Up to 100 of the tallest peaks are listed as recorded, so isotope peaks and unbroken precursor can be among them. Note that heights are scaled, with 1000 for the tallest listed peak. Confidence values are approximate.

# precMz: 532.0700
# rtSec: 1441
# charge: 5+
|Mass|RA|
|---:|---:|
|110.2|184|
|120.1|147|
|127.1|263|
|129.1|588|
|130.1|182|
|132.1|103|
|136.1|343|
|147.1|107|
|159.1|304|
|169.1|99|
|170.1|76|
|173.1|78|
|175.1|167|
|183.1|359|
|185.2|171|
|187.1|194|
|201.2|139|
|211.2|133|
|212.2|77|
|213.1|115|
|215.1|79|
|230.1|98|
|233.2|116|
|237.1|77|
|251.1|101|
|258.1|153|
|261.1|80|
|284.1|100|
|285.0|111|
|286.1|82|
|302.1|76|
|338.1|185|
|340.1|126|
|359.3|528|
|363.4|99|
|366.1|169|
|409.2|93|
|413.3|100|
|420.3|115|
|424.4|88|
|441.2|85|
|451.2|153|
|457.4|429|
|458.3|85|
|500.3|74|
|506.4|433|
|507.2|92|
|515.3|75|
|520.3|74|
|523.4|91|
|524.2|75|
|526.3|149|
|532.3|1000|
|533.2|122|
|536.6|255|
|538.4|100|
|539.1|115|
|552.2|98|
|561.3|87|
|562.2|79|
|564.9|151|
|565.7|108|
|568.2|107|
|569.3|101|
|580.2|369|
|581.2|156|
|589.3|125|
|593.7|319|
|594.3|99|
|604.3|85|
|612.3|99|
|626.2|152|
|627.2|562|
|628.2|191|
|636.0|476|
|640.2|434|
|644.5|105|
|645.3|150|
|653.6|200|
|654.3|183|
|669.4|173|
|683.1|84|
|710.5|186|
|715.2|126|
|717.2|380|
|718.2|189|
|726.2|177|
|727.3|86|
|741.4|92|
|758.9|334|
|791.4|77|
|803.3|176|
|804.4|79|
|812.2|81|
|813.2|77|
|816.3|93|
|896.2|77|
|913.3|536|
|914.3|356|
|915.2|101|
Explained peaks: 175.1 [y1], 451.2 [y3], 580.2 [y4], 717.2 [y5], 359.3 [y5 2+], 816.3 [y6], 913.3 [y7], 653.6 [y10 2+], 710.5 [y11 2+], 758.9 [y12 2+], 110.2 [H immonium], 136.1 [Y immonium], 159.1 [W immonium], 581.2 [y4 isotope], 718.2 [y5 isotope], 914.3 [y7 isotope]
Match: VWDLHMETKPIETYPVHEYLR (firm, 99%)
PTMs: none | Elemental formula: C123H182N30O34S | Mass error: -0.7 ppm | Matched intensity: 25% | Bonds covered: 9 of 20 | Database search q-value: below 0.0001 | Order not fixed by the main ion series: V1-K9, E12-Y14, Y19-L20

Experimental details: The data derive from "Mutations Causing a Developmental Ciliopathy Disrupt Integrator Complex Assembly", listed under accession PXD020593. Species in the dataset: Drosophila melanogaster and Homo sapiens. Sample conditions: strain: S2. The proteins had been digested by trypsin. Acquisition was done on Orbitrap Fusion. Low-resolution MS/MS; allow 0.5 m/z on fragment masses.